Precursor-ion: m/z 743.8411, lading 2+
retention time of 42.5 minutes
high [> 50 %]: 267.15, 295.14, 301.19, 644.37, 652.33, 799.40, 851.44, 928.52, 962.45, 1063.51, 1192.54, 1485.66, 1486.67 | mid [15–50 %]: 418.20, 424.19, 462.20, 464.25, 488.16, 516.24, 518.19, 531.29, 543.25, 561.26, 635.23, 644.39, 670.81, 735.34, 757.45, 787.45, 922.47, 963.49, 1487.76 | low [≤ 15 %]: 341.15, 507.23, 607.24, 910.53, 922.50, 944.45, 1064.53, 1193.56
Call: FFETYFSTYPGK (prob. 0.90)
Modifications: none | Formula: C74H95N13O20 | Intensity explained: 43% | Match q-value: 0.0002 | Measured neutral mass: 1485.668 Da | Order not fixed by the main ion series: S7-T8, P10-K12
Peak annotations: 267.15 (a2), 295.14 (b2), 301.19 (y3), 424.19 (b3), 464.25 (y4), 507.23 (b4-H2O), 652.33 (y6), 735.34 (parent-NH3(2+)), 799.40 (y7), 944.45 (y8-H2O), 962.45 (y8), 1063.51 (y9), 1192.54 (y10)

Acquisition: The sample analysed here came from Caulobacter vibrioides NA1000. The peptides result from digestion with trypsin. Tandem mass spectra were obtained on timsTOF Pro.